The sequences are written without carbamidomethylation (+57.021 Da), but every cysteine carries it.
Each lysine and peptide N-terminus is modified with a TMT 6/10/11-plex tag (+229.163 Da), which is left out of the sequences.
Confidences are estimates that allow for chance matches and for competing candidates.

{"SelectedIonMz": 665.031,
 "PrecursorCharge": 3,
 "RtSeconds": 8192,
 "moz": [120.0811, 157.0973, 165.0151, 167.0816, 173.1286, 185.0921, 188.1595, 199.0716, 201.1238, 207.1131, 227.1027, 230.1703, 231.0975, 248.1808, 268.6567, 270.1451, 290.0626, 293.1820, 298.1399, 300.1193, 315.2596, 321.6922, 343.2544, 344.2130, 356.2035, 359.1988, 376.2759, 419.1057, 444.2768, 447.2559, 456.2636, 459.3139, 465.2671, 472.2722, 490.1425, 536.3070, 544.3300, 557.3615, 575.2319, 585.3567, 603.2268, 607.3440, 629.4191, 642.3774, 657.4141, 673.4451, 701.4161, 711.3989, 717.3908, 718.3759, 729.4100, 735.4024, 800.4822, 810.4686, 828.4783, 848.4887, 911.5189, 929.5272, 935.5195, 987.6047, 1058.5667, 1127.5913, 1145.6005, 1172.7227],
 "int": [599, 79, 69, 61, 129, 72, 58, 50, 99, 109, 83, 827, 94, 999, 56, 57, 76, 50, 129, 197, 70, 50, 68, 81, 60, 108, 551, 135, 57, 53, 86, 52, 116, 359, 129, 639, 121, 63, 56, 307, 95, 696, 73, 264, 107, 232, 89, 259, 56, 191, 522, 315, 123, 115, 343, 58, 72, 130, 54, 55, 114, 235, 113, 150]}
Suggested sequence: NQIGSVTESLQACK - likely; alternatively NQIGSVTESIQACK - unlikely
Peaks accounted for for the first candidate: 173.13: int. VT-CO, 201.12: int. VT, 230.17: tag ion, 231.10: int. TE, 268.66: y2²⁺, 344.21: b1, 376.28: y1, 444.28: a2, 472.27: b2, 536.31: y2, 557.36: a3, 585.36: b3, 607.34: y3, 642.38: b4, 701.42: a5, 711.40: b5-H2O, 717.39: y4-H2O, 718.38: y4-NH3, 729.41: b5, 735.40: y4, 800.48: a6, 810.47: b6-H2O, 828.48: b6, 848.49: y5, 911.52: b7-H2O, 929.53: b7, 935.52: y6, 1058.57: b8, 1127.59: b9-H2O, 1145.60: b9

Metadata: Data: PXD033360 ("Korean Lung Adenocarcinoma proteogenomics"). Taxonomy: Homo sapiens. Conditions of this sample: material: lung tissue; clinical group: never-smoker lung adenocarcinoma without EGFR or ALK alteration; extract: tryptic peptides, high-pH reversed-phase fraction, global proteome; fraction: 21. The protein sample was treated with trypsin for digestion. The instrument was Q Exactive, and the fragmentation method was HCD.